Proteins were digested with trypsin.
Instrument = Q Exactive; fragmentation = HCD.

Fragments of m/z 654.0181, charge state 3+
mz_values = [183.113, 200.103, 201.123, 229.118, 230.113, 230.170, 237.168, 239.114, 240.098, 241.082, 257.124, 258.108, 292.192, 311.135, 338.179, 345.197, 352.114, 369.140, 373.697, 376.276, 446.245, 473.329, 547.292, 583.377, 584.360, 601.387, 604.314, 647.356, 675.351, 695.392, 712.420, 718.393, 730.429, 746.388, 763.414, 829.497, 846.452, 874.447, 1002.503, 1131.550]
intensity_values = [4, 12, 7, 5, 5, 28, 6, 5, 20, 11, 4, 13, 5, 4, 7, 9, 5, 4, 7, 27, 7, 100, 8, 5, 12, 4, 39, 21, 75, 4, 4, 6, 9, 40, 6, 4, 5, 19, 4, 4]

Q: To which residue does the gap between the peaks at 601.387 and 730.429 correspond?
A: The gap amounts to 129.042; the matching residue is glutamate (E) at residue mass 129.043.

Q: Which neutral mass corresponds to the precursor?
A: Computed: 1959.032 Da. Method: (m/z − 1.00728) × 3.

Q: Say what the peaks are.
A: [(473.33, "y2"), (675.35, "b5"), (746.39, "b6"), (604.31, "b4"), (230.17, "tag ion"), (376.28, "y1"), (647.36, "a5"), (240.10, "internal-QE-H2O"), (874.45, "b7"), (258.11, "internal-QE"), (584.36, "y3-NH3"), (200.10, "internal-AQ"), (730.43, "y4"), (345.20, "b1"), (547.29, "b3"), (201.12, "internal-EV-CO"), (446.25, "b2"), (237.17, "y2^2"), (718.39, "a6"), (229.12, "internal-EV"), (583.38, "y3-H2O"), (846.45, "a7"), (230.11, "internal-TGA"), (257.12, "internal-QQ"), (829.50, "y5"), (1131.55, "b9"), (1002.50, "b8"), (712.42, "y4-H2O"), (601.39, "y3")]

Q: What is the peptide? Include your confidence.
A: [TMT6plex]-DTTGAAQQEVEQPK[TMT6plex]
Probability: 0.99